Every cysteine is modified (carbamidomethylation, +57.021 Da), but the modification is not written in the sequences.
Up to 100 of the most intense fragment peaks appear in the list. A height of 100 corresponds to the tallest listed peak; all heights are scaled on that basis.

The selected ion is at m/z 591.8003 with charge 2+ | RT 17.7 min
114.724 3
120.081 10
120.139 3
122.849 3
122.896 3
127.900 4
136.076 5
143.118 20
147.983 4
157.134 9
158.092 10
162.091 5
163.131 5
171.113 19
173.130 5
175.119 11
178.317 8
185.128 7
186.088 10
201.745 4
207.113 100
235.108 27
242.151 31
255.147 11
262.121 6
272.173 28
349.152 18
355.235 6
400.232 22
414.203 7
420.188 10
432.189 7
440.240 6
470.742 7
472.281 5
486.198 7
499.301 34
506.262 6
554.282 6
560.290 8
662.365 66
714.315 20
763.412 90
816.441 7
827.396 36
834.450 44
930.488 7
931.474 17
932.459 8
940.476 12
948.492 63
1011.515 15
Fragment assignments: 175.12: y1 +R; 272.17: y2 +P; 400.23: y3 +Q; 499.30: y4 +V; 662.37: y5 +Y; 763.41: y6 +T; 834.45: y7 +A; 948.49: y8 +N; 235.11: b2 +SF; 349.15: b3 +N; 420.19: b4 +A; 158.09: y1-NH3; 255.15: y2-NH3; 816.44: y7-H2O; 930.49: y8-H2O; 931.47: y8-NH3; 207.11: a2; 186.09: internal NA; 262.12: internal FN; 120.08: immonium F; 136.08: immonium Y
Peptide: SFNATYVQPR [very strong, 99%]
Mods: none | Calculated monoisotopic mass: 1181.5829 Da | Matched intensity: 67% | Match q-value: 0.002 | Neutral mass: 1181.586 Da | Order not shown by the fragments: S1-F2

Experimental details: Sample organism: Homo sapiens. Recorded for this sample: strain: HepG2; material: cell lysate; extract: biotinylated RNA probe streptavidin pull-down; fraction: gel band 03. Digestion enzyme: trypsin. Instrument = Orbitrap Fusion Lumos.